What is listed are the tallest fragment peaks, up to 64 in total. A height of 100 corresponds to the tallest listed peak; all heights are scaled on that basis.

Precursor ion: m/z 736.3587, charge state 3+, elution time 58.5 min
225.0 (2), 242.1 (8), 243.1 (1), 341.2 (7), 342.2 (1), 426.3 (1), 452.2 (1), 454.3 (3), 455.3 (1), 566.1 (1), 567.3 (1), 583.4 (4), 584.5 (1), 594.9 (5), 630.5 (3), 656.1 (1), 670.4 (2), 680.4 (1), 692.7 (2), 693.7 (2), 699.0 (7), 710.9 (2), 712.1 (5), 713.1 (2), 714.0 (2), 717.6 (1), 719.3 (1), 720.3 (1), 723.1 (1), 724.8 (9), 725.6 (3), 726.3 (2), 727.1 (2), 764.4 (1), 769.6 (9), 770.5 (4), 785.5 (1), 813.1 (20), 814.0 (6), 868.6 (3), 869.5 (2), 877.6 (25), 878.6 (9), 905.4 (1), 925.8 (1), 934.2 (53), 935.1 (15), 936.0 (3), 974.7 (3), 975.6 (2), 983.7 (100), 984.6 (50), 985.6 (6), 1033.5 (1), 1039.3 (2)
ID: IQVLESN[Deamidated]YAGHQWIDNYR
Certainty: very high
Mods: deamidation on N7
Molecular formula: C99H143N27O31
Monoisotopic mass: 2206.0443 Da
Mass error: +4.5 ppm
Share of listed intensity explained: 62%
Bond coverage: 9 of 17
Measured neutral mass: 2206.054 Da
Order not shown by the fragments: G10-R18
Peak labels: 242.1 is b2; 341.2 is b3; 454.3 is b4; 583.4 is b5; 584.5 is b5 iso1; 594.9 is y9^2; 630.5 is y10^2; 699.0 is y17^3; 712.1 is y11^2; 769.6 is y12^2; 813.1 is y13^2; 877.6 is y14^2; 934.2 is y15^2; 983.7 is y16^2

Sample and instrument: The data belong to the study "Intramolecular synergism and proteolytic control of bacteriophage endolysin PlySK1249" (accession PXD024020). Organisms in this study: Streptococcus agalactiae FSL S3-026 and Streptococcus dysgalactiae subsp. equisimilis SK1249. Digestion was done with trypsin. Low-resolution MS/MS; allow 0.5 m/z on fragment masses.